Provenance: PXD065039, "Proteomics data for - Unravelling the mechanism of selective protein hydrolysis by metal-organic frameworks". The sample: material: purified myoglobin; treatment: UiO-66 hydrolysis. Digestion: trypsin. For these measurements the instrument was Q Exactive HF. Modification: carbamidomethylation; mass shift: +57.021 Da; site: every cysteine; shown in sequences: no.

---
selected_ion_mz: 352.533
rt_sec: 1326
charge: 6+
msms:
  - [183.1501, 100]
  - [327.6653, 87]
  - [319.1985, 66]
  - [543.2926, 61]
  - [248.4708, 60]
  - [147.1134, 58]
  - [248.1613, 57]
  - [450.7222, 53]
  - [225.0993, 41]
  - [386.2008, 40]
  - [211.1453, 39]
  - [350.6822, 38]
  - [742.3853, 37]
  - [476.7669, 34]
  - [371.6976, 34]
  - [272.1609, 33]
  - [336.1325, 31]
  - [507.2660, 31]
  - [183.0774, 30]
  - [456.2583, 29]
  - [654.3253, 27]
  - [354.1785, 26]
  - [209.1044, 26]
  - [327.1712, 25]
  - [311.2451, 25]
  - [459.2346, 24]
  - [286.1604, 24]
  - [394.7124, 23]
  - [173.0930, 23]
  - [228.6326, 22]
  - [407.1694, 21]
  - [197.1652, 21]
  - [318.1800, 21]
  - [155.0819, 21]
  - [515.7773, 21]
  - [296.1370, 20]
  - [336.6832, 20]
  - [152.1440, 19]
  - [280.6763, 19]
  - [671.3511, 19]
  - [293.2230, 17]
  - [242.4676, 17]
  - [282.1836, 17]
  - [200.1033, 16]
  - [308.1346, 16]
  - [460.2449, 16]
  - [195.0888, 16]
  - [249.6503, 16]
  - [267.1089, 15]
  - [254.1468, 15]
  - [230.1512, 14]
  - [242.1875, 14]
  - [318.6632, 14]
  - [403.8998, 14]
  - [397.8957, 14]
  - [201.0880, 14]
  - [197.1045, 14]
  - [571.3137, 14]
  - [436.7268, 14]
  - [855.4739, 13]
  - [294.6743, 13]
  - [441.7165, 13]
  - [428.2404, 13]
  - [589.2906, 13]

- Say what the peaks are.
  147.11 y1
248.16 y2
319.20 y3
456.26 y4
228.63 y4(2+)
543.29 y5
671.35 y6
742.39 y7
371.70 y7(2+)
855.47 y8
428.24 y8(2+)
476.77 y9(2+)
318.18 y9(3+)
294.67 b5(2+)
394.71 b7(2+)
459.23 b8(2+)
515.78 b9(2+)
230.15 y2-H2O
654.33 y6-NH3
327.17 y6-H2O(2+)
327.67 y6-NH3(2+)
571.31 b5-NH3
286.16 b5-NH3(2+)
350.68 b6-NH3(2+)
386.20 b7-NH3(2+)
450.72 b8-NH3(2+)
507.27 b9-NH3(2+)
155.08 internal AT-H2O
173.09 internal AT
183.08 internal EA-H2O
183.15 internal PL-CO
195.09 internal GH
197.10 internal SH-CO
200.10 internal AQ
201.09 internal EA
209.10 internal HA
211.15 internal PL
225.10 internal SH
242.19 internal LK
267.11 internal HE
282.18 internal PLA
296.14 internal SHA
460.24 internal KGHH

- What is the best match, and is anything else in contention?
  KKGHHEAELKPLAQSHATK (prob. 99%)